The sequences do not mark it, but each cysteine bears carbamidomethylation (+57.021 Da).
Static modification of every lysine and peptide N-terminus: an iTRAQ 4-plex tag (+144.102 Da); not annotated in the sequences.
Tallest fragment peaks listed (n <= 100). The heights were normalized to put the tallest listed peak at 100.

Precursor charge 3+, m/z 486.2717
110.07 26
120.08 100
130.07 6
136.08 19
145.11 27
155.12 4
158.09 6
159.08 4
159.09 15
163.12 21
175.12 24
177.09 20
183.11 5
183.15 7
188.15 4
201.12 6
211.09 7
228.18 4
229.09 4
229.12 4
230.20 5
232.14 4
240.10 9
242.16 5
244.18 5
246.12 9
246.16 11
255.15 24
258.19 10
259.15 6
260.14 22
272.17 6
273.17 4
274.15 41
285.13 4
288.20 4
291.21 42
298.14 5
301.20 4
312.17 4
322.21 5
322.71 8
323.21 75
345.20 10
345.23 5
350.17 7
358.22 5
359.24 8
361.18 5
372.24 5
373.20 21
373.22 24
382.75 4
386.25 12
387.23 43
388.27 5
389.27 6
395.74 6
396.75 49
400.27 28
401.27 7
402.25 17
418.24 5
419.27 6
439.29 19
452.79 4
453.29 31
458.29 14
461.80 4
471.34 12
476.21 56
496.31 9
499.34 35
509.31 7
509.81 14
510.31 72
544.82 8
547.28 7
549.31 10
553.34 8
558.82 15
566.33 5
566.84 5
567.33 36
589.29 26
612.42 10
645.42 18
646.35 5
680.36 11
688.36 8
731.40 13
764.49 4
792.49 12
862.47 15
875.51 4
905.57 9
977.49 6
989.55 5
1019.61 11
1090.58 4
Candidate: LKDFLNNFSA
Conf.: confident, 99%
Modified residues: only the fixed ones; Calculated mass: 1455.7965 Da; Cleavages seen: 7 of 9; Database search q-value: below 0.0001; Protein match: Lysophospholipase D GDPD1 (Gdpd1, Q9CRY7); Location: 305-314; Taxon: Mus musculus; Observed mass: 1455.793 Da
Ion assignments: 120.08 is imm F | 145.11 is cleaved tag | 159.08 is y2-H2O | 177.09 is y2 | 230.20 is a1 | 258.19 is b1 | 323.21 is b3(2+) | 396.75 is b4(2+) | 453.29 is b5(2+) | 510.31 is b6(2+) | 558.82 is b7-NH3(2+) | 567.33 is b7(2+) | 645.42 is b3 | 764.49 is a4 | 792.49 is b4 | 905.57 is b5 | 1019.61 is b6

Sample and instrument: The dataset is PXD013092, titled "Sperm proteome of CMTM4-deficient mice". Organism: Mus musculus. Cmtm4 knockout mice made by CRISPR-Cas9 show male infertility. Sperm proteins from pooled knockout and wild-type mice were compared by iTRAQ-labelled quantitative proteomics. Sample conditions: material: sperm; itraq mix: Cmtm4 knockout and wild type. Proteins were cut into peptides with trypsin. Instrument used: Q Exactive.